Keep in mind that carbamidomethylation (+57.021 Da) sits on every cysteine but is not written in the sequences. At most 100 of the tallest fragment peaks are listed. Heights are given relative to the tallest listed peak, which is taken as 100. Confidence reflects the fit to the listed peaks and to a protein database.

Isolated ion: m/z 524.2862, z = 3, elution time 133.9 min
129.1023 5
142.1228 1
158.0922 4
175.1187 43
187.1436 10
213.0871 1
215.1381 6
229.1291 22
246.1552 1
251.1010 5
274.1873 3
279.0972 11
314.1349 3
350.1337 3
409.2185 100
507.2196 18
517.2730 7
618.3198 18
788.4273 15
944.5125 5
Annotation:
| m/z | ion |
|---|---|
| 175.1187 | y1 +R |
| 274.1873 | y2 +V |
| 517.2730 | y4 +NE |
| 618.3198 | y5 +T |
| 788.4273 | y7 +GL |
| 944.5125 | y9 +GV |
| 215.1381 | b2 +IT |
| 158.0922 | y1-NH3 |
| 187.1436 | a2 |
| 314.1349 | int TPD |
Proposed peptide: ITPDTVGVGLTNEVR
Confidence in the match: firm
Mods: none; Monoisotopic mass: 1569.8362 Da; Precursor error: +0.3 ppm; Matched intensity: 40%; Cleavages seen: 7 of 14; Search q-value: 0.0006; Neutral mass: 1569.837 Da; Order not fixed by the main ion series: I1-T2, P3-V6, G7-V8, G9-L10, N12-E13

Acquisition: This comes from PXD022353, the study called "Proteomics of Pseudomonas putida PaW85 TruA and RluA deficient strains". In terms of species, the sample is from Pseudomonas putida KT2440. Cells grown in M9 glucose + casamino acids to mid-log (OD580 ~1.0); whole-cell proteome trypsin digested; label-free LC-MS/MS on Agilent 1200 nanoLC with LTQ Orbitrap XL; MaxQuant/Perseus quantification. Experimental condition: strain: PaW85 (KT2440 isogenic); material: whole cells; genotype: truA deletion; medium: M9 glucose + casamino acids; time: mid-log phase. Peptides were generated by digestion with trypsin. Data acquired on LTQ Orbitrap XL.